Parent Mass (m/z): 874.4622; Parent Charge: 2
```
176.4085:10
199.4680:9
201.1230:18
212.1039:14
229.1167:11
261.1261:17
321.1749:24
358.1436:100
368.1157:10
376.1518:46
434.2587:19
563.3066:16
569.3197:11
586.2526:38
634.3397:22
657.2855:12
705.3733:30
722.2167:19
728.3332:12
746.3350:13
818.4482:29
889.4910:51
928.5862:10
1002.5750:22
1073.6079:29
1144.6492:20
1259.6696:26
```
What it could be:
- EVM[Oxidation]LDAALALAAEISSK (high)
Mods: oxidation on M3
Theoretical neutral mass: 1746.9074 Da
Precursor mass error: +1.4 ppm
Peaks accounted for:
| m/z | ion |
|---|---|
| 321.17 | y(3) |
| 434.26 | y(4) |
| 634.34 | y(6) |
| 705.37 | y(7) |
| 818.45 | y(8) |
| 889.49 | y(9) |
| 1002.58 | y(10) |
| 1073.61 | y(11) |
| 1144.65 | y(12) |
| 1259.67 | y(13) |
| 229.12 | b(2) |
| 376.15 | b(3) |
| 746.34 | b(7) |
| 358.14 | b(3)-18 |
| 586.25 | b(5)-18 |
| 657.29 | b(6)-18 |
| 201.12 | a(2) |
| 261.13 | M[Oxidation]L internal |

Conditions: The origin of the sample is Homo sapiens. Recorded for this sample: material: cells; extract: streptavidin pull-down of biotinylated proteins. The enzyme used for digestion was trypsin. Note that the instrument was Q Exactive HF. The software merged each recognised isotope cluster into one peak at charge 1.